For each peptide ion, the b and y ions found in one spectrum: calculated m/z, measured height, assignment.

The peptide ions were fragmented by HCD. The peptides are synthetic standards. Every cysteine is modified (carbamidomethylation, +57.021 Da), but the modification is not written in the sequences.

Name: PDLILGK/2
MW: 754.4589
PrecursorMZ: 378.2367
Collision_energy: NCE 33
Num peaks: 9
147.113 37 y1
204.134 99 y2
213.087 95 b2
317.218 100 y3
326.171 73 b3
430.302 24 y4
439.255 17 b4
543.386 26 y5
658.413 49 y6

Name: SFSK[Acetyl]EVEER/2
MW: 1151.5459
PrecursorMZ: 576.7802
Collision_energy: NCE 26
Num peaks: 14
175.119 7 y1
235.108 30 b2
304.162 13 y2
322.140 7 b3
416.214 8 y6++
433.204 20 y3
459.730 47 y7++
492.245 3 b4
532.273 25 y4
533.264 12 y8++
621.288 3 b5
661.315 53 y5
831.421 24 y6
918.453 100 y7

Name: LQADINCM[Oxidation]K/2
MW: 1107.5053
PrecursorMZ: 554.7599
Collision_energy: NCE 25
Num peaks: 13
147.113 1 y1
242.150 51 b2
294.148 2 y2
313.187 9 b3
428.214 4 b4
454.179 3 y3
498.218 12 y8++
541.298 2 b5
568.222 12 y4
681.306 9 y5
796.333 20 y6
867.370 100 y7
995.428 4 y8

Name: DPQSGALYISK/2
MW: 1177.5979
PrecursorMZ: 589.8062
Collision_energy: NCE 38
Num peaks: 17
147.113 29 y1
213.087 32 b2
234.145 100 y2
341.146 18 b3
347.229 42 y3
428.178 5 b4
485.199 1 b5
510.292 26 y4
532.293 3 y10++
556.236 6 b6
623.376 9 y5
669.320 4 b7
694.413 4 y6
751.435 11 y7
832.384 2 b8
838.467 21 y8
966.525 4 y9

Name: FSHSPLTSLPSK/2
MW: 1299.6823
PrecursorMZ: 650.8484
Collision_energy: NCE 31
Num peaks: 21
147.113 14 y1
234.145 13 y2
235.108 5 b2
331.198 100 y3
372.167 34 b3
421.753 1 y8++
444.282 9 y4
459.199 37 b4
531.314 7 y5
533.798 50 y10++
577.314 15 y11++
632.361 7 y6
669.336 3 b6
745.445 3 y7
770.383 2 b7
842.498 72 y8
857.415 6 b8
929.530 37 y9
970.499 8 b9
1066.589 4 y10
1153.621 1 y11